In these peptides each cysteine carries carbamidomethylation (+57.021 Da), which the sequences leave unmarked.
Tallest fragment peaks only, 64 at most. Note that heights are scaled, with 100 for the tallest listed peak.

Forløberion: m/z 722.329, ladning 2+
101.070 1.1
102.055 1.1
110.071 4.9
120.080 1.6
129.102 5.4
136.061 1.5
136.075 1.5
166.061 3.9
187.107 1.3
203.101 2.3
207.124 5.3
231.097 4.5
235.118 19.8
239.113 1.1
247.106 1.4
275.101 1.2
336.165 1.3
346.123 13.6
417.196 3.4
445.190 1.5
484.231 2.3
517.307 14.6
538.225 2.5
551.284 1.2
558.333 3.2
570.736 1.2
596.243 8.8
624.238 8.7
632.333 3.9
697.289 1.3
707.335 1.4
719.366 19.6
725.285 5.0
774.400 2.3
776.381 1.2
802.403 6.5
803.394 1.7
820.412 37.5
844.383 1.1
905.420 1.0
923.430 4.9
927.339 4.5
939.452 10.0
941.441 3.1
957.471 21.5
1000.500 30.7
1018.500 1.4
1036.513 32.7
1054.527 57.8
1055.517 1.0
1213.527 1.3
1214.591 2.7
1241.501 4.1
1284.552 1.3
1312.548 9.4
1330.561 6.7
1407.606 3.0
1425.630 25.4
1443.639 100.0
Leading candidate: (pyro)-QYDPHTSDGRTAI
Certainty: 0.99
Theoretical neutral mass: 1442.6426 Da; Backbone bonds with an ion: 10 of 12; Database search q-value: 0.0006; Measured neutral mass: 1442.643 Da; Order taken from the database: Q1-Y2, G9-R10
Marked peaks: Imm-Q = 101.070; Imm-H = 110.071; Imm-Y = 136.075; internal PH-CO = 207.124; internal PH = 235.118; internal HT = 239.113; a2 = 247.106; b2 = 275.101; internal PHT = 336.165; y5 = 517.307; internal PHTSD = 538.225; b10++ = 570.736; a5 = 596.243; b5 = 624.238; y6 = 632.333; a6 = 697.289; y7 = 719.366; b6 = 725.285; y8-H2O = 802.403; y8 = 820.412; b8 = 927.339; y9-H2O = 939.452; y9 = 957.471; y10-H2O = 1036.513; y10 = 1054.527; b11 = 1241.501; a12 = 1284.552; b12 = 1312.548; p = 1443.639
Apparently also in the isolation window: TEDVPETDARVVGG (2+), giving b2 = 231.097; b3 = 346.123; b4 = 445.190; y6 = 558.333; y10 = 1000.500; y12 = 1214.591

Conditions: In terms of species, the sample is from Mus musculus. Tissue homogenised in 6M guanidine HCl, proteins precipitated with 80% acetonitrile, HLB micro-elution SPE, reduction and alkylation; nano and normal flow LC-MS/MS on Ultimate 3000 with Q Exactive Plus, data-dependent acquisition, intact peptide search. Experimental condition: extract: 80% acetonitrile supernatant, HLB solid phase extraction, reduced and alkylated peptides. Protease treatment was omitted before the peptides were measured.